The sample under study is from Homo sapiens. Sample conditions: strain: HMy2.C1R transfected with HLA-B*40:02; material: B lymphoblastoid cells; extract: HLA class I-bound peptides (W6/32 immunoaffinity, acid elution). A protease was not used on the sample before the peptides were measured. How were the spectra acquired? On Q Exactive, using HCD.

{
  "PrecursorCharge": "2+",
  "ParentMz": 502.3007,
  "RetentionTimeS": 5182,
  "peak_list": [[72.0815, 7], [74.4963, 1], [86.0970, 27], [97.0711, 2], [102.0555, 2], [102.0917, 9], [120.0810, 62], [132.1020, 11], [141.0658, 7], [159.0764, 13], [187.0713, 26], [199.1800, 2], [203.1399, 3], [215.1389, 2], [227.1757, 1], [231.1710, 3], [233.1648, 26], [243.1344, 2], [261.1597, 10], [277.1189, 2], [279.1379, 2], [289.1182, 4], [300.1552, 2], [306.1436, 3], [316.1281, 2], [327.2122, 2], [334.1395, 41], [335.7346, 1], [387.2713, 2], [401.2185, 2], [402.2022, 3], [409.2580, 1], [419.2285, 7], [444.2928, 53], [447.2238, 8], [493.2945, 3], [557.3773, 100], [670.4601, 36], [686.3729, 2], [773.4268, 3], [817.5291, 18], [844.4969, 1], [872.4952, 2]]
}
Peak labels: y1 +I at 132.1020; y2 +V at 231.1710; y3 +R at 387.2713; y4 +G at 444.2928; y5 +I at 557.3773; y6 +I at 670.4601; y6(2+) at 335.7346; y7 +F at 817.5291; b2 +GE at 187.0713; b3 +F at 334.1395; b4 +I at 447.2238; b7 +IGR at 773.4268; b8 +V at 872.4952; b3-18 at 316.1281; a2 at 159.0764; a3 at 306.1436; a4 at 419.2285; p-18(2+) at 493.2945; internal II-28 at 199.1800; internal II at 227.1757; internal FI-28 at 233.1648; internal FI at 261.1597; internal EF at 277.1189; internal IGR at 327.2122; immonium V at 72.0815; immonium L/I at 86.0970; immonium E at 102.0555; immonium F at 120.0810
Possible peptides:
1) GEFIIGRVI (almost certain)
Formula: C47H78N12O12
Error: +0.6 ppm
Backbone bonds with an ion: 7 of 8
Measured neutral mass: 1002.587 Da
Order not shown by the fragments: G1-E2